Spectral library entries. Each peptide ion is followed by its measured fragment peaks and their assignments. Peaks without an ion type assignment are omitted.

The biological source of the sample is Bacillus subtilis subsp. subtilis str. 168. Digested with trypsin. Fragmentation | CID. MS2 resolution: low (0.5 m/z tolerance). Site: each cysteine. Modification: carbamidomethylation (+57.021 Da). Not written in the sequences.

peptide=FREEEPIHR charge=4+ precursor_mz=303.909
{120.03, 43} = immonium F
{152.63, 11} = b2 2+
{175.03, 44} = y1
{261.64, 83} = y4 2+
{294.18, 11} = y2-H2O
{312.09, 23} = y2
{346.11, 12} = b5 2+
{355.94, 100} = y8 3+
{394.76, 9} = b6 2+
{455.33, 8} = y7 2+
Estimated confidence: 99%